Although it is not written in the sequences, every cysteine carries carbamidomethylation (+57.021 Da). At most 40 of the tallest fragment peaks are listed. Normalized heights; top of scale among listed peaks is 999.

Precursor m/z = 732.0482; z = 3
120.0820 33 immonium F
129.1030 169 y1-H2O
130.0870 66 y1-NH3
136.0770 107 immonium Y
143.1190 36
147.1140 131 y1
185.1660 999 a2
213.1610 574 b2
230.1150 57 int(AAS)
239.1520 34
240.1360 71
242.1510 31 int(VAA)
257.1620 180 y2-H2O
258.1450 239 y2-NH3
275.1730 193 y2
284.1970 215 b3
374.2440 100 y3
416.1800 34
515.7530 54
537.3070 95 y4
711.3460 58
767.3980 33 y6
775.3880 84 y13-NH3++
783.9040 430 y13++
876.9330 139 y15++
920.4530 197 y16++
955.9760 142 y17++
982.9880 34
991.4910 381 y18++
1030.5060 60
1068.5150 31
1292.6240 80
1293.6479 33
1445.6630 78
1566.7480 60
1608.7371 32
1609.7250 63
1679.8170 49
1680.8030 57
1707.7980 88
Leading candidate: LVAASGEPGDRVQFTEYVQK
Reliability: near certain, 99%
Next best: none
Modifications: none
Monoisotopic mass: 2193.1066 Da
Error: +7.4 ppm
Backbone bonds with an ion: 10 of 19
Precursor neutral mass: 2193.123 Da

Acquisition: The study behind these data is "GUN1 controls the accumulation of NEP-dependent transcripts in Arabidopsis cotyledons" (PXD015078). Sample species: Arabidopsis thaliana. Recorded for this sample: strain: Col-0; genotype: wild type; material: seedlings (cotyledons); treatment: lincomycin; time: 6 days after sowing; extract: soluble protein fraction. Proteins were proteolysed with trypsin. The peptides were measured on Q Exactive.